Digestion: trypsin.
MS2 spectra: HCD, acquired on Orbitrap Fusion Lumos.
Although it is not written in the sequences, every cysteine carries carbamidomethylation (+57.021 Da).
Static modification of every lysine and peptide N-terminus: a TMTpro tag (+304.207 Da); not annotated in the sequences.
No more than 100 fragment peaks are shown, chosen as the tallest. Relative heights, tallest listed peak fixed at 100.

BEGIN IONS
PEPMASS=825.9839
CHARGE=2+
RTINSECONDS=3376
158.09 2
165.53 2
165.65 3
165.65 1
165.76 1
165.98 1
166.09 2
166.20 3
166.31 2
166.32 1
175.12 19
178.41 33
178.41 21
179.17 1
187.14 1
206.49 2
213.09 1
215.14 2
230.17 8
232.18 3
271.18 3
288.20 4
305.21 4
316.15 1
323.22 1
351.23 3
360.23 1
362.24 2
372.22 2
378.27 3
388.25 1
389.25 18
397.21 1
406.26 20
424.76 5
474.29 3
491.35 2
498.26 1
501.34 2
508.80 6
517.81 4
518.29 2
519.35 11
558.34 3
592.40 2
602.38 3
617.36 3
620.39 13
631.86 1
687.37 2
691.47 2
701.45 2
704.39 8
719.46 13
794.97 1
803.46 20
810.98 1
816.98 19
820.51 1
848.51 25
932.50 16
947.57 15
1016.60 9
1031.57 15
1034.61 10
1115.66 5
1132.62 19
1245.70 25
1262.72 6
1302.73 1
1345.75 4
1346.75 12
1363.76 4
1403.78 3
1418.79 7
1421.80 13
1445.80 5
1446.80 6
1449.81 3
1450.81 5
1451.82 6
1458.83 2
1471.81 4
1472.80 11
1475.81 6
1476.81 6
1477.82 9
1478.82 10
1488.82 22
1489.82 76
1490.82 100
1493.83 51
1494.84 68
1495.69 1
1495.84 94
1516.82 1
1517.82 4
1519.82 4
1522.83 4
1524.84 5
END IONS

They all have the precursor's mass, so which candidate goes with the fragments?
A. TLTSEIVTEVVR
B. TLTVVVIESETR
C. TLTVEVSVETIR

The answer is C.

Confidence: 0.99
Peak identities: {"y1-17": 158.09, "y1": 175.12, "y2-17": 271.18, "y2": 288.20, "whole tag": 305.21, "EVS internal": 316.15, "y3-17": 372.22, "a1": 378.27, "y3": 389.25, "b1": 406.26, "a2": 491.35, "b2-18": 501.34, "y4": 518.29, "b2": 519.35, "a3": 592.40, "b3-18": 602.38, "y5": 617.36, "b3": 620.39, "y6-17": 687.37, "a4": 691.47, "b4-18": 701.45, "y6": 704.39, "b4": 719.46, "y7": 803.46, "parent-18^2": 816.98, "a5": 820.51, "b5": 848.51, "y8": 932.50, "b6": 947.57, "b7-18": 1016.60, "y9": 1031.57, "b7": 1034.61, "b8-18": 1115.66, "y10": 1132.62, "y11": 1245.70, "b9": 1262.72, "b10-18": 1345.75, "b10": 1363.76, "b11-18": 1458.83}